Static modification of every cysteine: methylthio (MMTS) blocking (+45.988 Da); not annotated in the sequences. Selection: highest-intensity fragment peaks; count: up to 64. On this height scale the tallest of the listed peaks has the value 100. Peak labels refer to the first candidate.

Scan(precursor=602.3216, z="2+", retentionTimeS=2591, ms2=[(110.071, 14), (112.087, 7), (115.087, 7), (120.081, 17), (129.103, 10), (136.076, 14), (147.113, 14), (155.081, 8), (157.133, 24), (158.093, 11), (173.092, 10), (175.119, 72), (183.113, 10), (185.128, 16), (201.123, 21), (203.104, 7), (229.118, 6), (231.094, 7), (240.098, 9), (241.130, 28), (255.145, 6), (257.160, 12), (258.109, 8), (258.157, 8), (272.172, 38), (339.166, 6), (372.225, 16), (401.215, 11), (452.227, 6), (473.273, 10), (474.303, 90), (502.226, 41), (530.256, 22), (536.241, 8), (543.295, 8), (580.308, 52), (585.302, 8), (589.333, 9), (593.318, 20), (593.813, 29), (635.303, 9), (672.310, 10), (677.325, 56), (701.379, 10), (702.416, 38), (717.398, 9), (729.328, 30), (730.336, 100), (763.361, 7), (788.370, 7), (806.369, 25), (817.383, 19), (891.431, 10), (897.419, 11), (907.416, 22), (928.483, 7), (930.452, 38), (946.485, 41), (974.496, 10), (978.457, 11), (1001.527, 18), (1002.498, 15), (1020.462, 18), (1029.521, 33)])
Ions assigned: {"y1": 175.119, "y4": 474.303, "y5": 589.333, "y6": 702.416, "y8": 946.485, "b2": 258.157, "b4": 502.226, "b6": 730.336, "b8": 930.452, "b9": 1029.521, "y1-17": 158.093, "y2-17": 257.160, "y8-18": 928.483, "b2-17": 241.130, "a9": 1001.527, "prec-18^2+": 593.318, "prec-17^2+": 593.813, "internal-SL-18": 183.113, "internal-SL": 201.123, "imm. R-17": 112.087}
First choice: TREDLDSLVR (0.99)
Modified residues: none | Molecular formula: C49H86N16O19 | Precursor error: +2.6 ppm | Matched intensity: 50% | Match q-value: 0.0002 | Protein match: L-xylulose reductase (Dcxr, Q920P0) | Precursor neutral mass: 1202.629 Da
Further peaks fit a co-eluting peptide: EVEQLMTPQK [z=2] - y1 147.113, b2 229.118, y3 372.225, y4 473.273, y6 717.398, y8 974.496

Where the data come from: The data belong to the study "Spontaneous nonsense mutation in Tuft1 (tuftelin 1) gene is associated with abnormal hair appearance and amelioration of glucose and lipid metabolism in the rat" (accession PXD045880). The biological material was derived from Rattus norvegicus. Proteolytic enzyme: trypsin. The measurements used Orbitrap Exploris 480 as the mass spectrometer and HCD for fragmentation.